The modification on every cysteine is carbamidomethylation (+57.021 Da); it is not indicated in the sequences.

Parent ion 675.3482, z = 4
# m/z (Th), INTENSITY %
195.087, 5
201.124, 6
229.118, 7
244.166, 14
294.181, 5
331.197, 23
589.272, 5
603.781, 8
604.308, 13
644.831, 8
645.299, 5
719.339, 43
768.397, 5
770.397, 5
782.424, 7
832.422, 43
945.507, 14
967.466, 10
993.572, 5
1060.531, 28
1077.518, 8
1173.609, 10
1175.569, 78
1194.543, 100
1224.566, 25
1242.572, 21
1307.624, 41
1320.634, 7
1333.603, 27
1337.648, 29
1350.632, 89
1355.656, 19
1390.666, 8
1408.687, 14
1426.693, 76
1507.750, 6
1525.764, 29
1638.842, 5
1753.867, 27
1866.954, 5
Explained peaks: 244.166 is y2 +PK; 331.197 is y3 +S; 604.308 is y5 +CI; 719.339 is y6 +D; 832.422 is y7 +I; 945.507 is y8 +L; 1060.531 is y9 +D; 1173.609 is y10 +L; 195.087 is b2 +GH; 967.466 is b9; 1242.572 is b12 +STS; 1355.656 is b13 +L; 1426.693 is b14 +A; 1525.764 is b15 +V; 1638.842 is b16 +L; 1753.867 is b17 +D; 1866.954 is b18 +L; 1224.566 is b12-H2O; 1337.648 is b13-H2O; 1408.687 is b14-H2O; 1507.750 is b15-H2O; 201.124 is internal IS; 229.118 is internal DI
Top hit: GHGFKDPDISTSLAVLDLIDCISPK (99%)
Modified residues: only the fixed ones; Molecular formula: C119H192N30O39S; Protein: Uncharacterized protein (NEMVEDRAFT_v1g167354, A7S7E1); Location: 559-583; Species: Nematostella vectensis

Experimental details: The sample comes from Nematostella vectensis. Peptides were generated by digestion with trypsin. The peptides were measured on Q Exactive. Fragment peaks have been charge-reduced to 1+ wherever their charge could be determined.